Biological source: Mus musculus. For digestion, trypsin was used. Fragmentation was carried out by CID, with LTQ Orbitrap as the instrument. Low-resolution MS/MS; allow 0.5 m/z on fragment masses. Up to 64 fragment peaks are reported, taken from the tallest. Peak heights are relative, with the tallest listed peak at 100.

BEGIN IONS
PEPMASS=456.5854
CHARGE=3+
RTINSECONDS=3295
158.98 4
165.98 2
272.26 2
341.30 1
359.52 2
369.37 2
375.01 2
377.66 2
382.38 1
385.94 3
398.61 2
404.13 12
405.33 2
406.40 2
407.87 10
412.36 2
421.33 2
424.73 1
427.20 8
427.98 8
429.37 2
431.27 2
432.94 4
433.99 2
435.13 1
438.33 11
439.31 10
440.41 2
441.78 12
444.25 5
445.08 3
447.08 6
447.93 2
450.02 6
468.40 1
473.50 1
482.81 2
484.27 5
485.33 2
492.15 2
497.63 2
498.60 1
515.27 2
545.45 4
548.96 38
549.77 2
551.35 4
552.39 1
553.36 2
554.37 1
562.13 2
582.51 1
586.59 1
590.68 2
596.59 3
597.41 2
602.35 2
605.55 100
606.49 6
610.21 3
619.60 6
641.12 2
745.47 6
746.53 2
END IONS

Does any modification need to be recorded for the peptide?
Nope.

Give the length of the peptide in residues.
Its length is 12 residues.

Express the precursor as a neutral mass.
Taking the proton mass 1.00728 off the m/z and then multiplying by 3 gives 1366.734 Da.

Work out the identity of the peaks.
427.20 y7++
548.96 y9++ +NE
605.55 y10++ +L
404.13 y10+++
158.98 b2 +SA
272.26 b3 +L
432.94 b8++

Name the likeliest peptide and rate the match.
SALNEVHLVVMR
ID confidence: fairly high, 90%

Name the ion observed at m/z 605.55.
Ion y10++ is the peak at m/z 605.55: the last 10 residues (LNEVHLVVMR), charge 2+.